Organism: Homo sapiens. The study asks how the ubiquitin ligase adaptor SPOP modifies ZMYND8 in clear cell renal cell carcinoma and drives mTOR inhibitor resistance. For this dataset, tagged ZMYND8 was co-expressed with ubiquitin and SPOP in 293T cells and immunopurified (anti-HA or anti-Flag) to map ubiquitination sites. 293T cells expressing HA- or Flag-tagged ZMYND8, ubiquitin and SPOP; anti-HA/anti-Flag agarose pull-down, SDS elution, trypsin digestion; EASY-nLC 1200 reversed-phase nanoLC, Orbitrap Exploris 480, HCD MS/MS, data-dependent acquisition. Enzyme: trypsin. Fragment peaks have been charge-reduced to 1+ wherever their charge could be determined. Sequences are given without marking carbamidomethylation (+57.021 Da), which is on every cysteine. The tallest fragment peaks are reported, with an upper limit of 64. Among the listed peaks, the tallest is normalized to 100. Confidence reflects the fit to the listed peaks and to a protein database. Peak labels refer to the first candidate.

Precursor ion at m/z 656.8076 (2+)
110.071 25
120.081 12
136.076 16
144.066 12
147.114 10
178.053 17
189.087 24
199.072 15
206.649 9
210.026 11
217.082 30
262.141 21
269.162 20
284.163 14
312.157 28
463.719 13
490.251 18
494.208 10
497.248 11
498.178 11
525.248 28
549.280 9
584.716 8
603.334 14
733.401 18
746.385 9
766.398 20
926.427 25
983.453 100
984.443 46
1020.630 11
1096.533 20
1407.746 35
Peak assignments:
y8: 983.453
b2: 217.082
b3-H2O: 312.157
y7: 926.427
a2: 189.087
y2: 262.141
y9: 1096.533
y6: 766.398
y4: 490.251
immonium Y: 136.076
b2-H2O: 199.072
y5: 603.334
y7++: 463.719
int. IGCY: 494.208
y1: 147.114
What it could be:
1. DTIGCYLDIDK - firm, 99%
Modifications: only the fixed ones | Molecular formula: C56H89N13O21S | Calculated mass: 1311.6017 Da | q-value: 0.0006 | Species: Homo sapiens | Measured neutral mass: 1311.601 Da